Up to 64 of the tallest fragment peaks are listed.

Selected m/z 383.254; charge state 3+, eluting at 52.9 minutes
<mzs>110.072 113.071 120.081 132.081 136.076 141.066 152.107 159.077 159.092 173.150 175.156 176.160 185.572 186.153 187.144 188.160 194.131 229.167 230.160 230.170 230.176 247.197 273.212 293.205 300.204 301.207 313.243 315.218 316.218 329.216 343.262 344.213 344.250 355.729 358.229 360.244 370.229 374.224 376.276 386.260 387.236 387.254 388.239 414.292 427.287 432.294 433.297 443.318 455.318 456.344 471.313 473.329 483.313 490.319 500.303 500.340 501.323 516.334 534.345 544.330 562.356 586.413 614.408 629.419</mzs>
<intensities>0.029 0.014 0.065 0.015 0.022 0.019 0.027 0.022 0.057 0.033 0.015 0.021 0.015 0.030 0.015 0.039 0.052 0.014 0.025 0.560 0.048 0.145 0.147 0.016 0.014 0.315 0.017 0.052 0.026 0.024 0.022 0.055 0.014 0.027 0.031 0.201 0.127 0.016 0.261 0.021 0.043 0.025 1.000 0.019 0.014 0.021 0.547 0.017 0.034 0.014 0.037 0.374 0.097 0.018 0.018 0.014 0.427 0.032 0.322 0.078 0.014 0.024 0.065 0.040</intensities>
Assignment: (tmt)-ASILTGK(tmt)
Estimated probability: 0.98
Modified residues: a TMT 6/10/11-plex tag on the N-terminus and a TMT 6/10/11-plex tag on K7 | Formula: C46[13C]8H96N10[15N]2O14 | Monoisotopic mass: 1146.7378 Da | Intensity explained: 77% | Cleavages seen: 6 of 6 | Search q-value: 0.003 | From protein: N-acetylglucosamine-6-sulfatase (GNS, P15586) | Protein positions: 96-102 | Order not shown by the fragments: none
Assignments: 141.066 = TG-H2O internal, 159.077 = TG internal, 230.170 = whole tag, 273.212 = a1+, 301.207 = b1+, 360.244 = a2+, 370.229 = b2-H2O+, 376.276 = y1+, 388.239 = b2+, 433.297 = y2+, 473.329 = a3+, 483.313 = b3-H2O+, 501.323 = b3+, 516.334 = y3-H2O+, 534.345 = y3+, 586.413 = a4+, 614.408 = b4+, 629.419 = y4-H2O+

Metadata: This sample is of Homo sapiens origin. Experimental condition: run type: fraction series; material: cells; fraction: 7. The enzyme used for digestion was trypsin. These are HCD spectra acquired on Q Exactive HF.